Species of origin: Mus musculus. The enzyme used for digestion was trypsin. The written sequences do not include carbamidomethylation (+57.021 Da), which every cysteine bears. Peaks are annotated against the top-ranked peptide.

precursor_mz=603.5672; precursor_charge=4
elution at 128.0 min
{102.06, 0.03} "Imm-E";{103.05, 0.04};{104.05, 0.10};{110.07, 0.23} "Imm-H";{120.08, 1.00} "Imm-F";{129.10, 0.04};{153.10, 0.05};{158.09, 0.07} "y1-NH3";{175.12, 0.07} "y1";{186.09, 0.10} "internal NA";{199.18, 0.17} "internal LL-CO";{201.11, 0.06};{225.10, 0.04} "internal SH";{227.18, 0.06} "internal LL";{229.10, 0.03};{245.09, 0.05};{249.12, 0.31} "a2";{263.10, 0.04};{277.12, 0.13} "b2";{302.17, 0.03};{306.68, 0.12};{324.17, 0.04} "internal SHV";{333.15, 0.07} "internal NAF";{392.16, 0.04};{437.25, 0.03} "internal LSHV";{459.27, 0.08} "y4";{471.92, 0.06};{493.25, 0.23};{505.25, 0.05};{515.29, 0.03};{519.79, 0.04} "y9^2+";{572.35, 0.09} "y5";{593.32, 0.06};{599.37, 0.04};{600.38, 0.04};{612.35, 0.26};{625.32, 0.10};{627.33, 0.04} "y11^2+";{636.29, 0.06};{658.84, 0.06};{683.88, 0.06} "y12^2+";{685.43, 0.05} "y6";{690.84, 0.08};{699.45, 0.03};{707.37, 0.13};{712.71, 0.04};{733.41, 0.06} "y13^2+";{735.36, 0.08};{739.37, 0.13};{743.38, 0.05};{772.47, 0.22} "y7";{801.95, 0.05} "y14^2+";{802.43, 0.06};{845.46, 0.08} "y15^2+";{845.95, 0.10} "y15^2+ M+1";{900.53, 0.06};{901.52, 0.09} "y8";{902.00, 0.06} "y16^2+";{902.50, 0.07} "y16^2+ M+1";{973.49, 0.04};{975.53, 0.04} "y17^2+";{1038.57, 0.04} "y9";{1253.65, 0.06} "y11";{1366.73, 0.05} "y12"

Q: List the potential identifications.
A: FENAFLSHVISQHQ[Deamidated]SLLGNIR
Probability correct: 90%
Lower-ranked matches: n/a

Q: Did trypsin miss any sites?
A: Missed sites: 0.

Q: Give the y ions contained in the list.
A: y1, y4, y5, y6, y7, y8, y9, y11, y12, y13, y14, y15, y16 and y17.